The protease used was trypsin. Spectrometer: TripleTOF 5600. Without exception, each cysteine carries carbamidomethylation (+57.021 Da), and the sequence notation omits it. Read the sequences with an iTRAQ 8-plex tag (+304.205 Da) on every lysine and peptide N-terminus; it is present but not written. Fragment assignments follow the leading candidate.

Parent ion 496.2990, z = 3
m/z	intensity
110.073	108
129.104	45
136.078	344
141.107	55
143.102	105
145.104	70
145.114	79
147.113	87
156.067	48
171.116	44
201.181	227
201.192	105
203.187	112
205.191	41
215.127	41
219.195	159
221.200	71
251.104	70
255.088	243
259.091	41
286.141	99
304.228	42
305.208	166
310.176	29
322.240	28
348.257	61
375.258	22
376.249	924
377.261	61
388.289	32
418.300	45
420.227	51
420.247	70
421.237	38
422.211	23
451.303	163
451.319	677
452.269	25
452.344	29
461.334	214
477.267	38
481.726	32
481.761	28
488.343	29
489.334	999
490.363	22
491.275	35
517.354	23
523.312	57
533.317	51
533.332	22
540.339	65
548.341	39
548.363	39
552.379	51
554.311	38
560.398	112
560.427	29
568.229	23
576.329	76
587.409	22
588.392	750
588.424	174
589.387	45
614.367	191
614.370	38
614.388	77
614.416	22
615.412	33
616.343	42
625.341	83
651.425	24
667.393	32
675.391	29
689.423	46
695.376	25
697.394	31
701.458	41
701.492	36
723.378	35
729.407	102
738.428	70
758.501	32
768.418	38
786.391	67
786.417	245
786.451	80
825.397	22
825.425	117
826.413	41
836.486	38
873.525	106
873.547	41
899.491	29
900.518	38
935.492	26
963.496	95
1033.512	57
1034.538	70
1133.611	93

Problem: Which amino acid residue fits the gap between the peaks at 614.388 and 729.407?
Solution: The gap amounts to 115.019; the matching residue is aspartate (D) at residue mass 115.027.

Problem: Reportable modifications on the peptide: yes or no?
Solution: Negative.

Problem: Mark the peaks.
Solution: y1 +K 451.319, y2 +Y 614.388, y3 +D 729.407, y4 +G 786.417, b1 +A 376.249, b2 +L 489.334, b3 +V 588.392, b4 +L 701.492, b5 +G 758.501, b6 +D 873.525, y4-H2O 768.418, y6-NH3++ 491.275, a1 348.257, a2 461.334, a3 560.398, internal LGD 286.141, imm Y 136.078

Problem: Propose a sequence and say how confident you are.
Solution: ALVLGDYK - 0.99

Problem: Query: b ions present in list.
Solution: b1, b2, b3, b4, b5 and b6.

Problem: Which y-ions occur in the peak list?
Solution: y1, y2, y3 and y4.